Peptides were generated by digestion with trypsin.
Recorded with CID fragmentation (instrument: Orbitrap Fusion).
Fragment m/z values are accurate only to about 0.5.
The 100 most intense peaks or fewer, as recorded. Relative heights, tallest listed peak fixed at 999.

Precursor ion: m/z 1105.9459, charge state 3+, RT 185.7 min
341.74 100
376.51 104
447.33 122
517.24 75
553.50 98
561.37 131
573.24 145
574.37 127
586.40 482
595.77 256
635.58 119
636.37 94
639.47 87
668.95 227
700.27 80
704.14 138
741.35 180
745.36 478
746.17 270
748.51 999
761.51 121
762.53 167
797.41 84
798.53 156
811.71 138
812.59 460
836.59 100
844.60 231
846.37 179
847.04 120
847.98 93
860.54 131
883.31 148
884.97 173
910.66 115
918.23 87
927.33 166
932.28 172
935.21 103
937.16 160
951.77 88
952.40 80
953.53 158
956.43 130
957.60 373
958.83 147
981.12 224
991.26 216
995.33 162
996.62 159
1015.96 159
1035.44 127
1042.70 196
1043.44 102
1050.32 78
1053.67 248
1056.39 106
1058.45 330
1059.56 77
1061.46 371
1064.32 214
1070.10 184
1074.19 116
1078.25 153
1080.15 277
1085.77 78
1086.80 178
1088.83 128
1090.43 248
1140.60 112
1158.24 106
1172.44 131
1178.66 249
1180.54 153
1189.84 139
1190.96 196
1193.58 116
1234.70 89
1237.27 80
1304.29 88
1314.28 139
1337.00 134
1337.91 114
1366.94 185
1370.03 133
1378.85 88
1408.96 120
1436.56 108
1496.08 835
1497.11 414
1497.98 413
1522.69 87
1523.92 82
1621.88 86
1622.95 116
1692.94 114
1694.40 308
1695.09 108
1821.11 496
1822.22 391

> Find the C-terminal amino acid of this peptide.
The residue is lysine (K).

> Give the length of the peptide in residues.
Residues: 27.

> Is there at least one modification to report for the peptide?
Yes; a TMT 6/10/11-plex tag on the N-terminus and a TMT 6/10/11-plex tag on K27.

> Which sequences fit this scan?
[TMT6plex]-MLVGMVDTIFADVAQPNQAQIVAINAK[TMT6plex]
Match probability: 99%
Could also be: none in contention

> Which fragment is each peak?
y12++: 748.51
y12: 1496.08
b15: 1821.11
y5: 745.36
y13++: 812.59
y12 isotope: 1497.11
b15 isotope: 1822.22
y7: 957.60
y5 isotope: 746.17
y6: 844.60
y18++: 1064.32
b20++: 1180.54
b3: 573.24
b9: 1189.84
b13++: 811.71
y3: 561.37
b6: 860.54
y2: 447.33
b5: 761.51
b14++: 847.04
b14: 1692.94
y14: 1695.09
y1: 376.51
b12: 1522.69
b13: 1621.88
y11++: 700.27
y8: 1085.77

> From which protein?
rRNA 2'-O-methyltransferase fibrillarin (PAPYR_3237, A0ABQ8UQ75), residues 215 to 241.